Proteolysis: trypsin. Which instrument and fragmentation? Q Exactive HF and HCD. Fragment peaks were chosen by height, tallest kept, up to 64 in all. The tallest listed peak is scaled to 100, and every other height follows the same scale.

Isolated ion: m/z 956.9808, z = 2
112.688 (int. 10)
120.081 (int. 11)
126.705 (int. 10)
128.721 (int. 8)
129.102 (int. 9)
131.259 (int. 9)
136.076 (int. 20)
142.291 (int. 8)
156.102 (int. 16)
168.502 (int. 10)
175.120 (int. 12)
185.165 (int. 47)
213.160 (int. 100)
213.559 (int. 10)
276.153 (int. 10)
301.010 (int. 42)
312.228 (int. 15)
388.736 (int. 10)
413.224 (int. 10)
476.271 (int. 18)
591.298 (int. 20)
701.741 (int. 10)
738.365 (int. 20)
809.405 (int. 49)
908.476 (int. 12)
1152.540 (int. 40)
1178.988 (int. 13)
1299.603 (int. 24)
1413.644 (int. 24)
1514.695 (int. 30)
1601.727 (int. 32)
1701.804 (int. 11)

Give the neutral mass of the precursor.
1911.947 Da [(m/z − 1.00728) × 2].

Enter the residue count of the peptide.
Number of residues: 16.

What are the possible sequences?
#1 VLVSTNFDEVAFDK[Lactyl]EK | fairly high, 90%

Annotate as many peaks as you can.
imm F	120.08
y1-H2O+	129.10
a2+	185.17
b2+	213.16
y2+	276.15
b3+	312.23
y3+	476.27
y4+	591.30
y5+	738.37
y6+	809.41
y7+	908.48
y9+	1152.54
y10+	1299.60
y11+	1413.64
y12+	1514.70
y13+	1601.73

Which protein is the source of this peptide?
Protein disulfide-isomerase (LOC113202737, A0A6J1RV84, Frankliniella occidentalis), residues 370 to 385 (other genes whose proteins hold it: 1).

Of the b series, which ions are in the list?
b2 and b3.